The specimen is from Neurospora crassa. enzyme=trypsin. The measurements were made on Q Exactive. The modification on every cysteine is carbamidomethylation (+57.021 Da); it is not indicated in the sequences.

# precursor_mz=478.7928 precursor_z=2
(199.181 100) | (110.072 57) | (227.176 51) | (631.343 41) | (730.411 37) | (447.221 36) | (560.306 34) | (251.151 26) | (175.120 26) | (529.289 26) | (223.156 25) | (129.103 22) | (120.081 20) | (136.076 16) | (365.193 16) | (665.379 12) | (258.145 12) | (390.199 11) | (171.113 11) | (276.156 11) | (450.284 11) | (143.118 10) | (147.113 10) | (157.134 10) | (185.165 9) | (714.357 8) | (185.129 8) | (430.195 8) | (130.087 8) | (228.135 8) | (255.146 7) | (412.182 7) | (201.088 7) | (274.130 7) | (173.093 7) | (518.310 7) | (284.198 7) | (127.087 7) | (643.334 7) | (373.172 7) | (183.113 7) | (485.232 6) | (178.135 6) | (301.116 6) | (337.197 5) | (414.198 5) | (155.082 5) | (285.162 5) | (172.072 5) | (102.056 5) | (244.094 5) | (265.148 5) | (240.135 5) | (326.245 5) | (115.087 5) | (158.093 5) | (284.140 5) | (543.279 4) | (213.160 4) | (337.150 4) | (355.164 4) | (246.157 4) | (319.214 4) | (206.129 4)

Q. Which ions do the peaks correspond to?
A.
199.181,a2
227.176,b2
631.343,y6
730.411,y7
447.221,y4
560.306,y5
129.103,y1-18
258.145,y2-18
390.199,y3
171.113,internal-VA
276.156,y2
143.118,internal-VA-28
147.113,y1
157.134,internal-AL-28
185.165,internal-LV-28
185.129,internal-AL
430.195,y4-17
130.087,y1-17
284.198,internal-LVA
373.172,y3-17
301.116,internal-GNE
414.198,internal-LGNE
172.072,internal-GN
102.056,immonium E
244.094,internal-NE
326.245,b3
543.279,y5-17
213.160,internal-LV

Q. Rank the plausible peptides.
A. {"LLVALGNEK": 0.99}

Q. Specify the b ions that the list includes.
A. b2 and b3.

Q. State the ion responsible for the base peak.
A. The peak at m/z 199.181 is assigned to a2, which represents the first 2 residues (LL), charge 1+, minus CO.